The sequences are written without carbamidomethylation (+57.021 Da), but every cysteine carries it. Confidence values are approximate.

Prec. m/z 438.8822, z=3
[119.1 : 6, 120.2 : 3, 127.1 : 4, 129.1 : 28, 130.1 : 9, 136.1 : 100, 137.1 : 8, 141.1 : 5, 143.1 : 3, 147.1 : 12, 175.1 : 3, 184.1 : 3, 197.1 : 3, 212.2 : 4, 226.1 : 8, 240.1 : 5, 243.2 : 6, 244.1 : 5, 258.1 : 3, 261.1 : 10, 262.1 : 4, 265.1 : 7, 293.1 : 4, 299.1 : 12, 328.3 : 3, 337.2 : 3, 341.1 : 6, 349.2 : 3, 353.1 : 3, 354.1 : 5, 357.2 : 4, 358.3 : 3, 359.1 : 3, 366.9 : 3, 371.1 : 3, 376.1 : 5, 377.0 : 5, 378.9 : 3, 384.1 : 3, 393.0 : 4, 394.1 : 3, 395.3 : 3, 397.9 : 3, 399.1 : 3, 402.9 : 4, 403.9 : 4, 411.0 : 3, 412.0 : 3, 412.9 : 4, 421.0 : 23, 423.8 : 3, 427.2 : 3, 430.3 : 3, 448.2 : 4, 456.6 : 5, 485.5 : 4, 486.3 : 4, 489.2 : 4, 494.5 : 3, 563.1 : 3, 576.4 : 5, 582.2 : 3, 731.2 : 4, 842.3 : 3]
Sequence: YYEQNKIN(deam)NK
Match confidence: 85%
Alternatives: YYEQNKINN(deam)K 10%
Localization is not certain.
Mods: deamidation on N8
Chemical formula: C58H87N15O20
Mass error: -0.3 ppm
Explained intensity: 41%
Residues the ladder does not order: Y1-K6
Interpreted peaks, taking the likeliest candidate:
  129.1 y1-H2O
  136.1 imm(Y)
  147.1 y1
  261.1 y2
  299.1 a2
  376.1 y3
  489.2 y4

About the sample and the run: Sample source (organism): Plasmodium berghei anka. Conditions of this sample: strain: ANKA; extract: anti-HA co-immunoprecipitation. The fragment scans are low resolution (about ±0.5 m/z).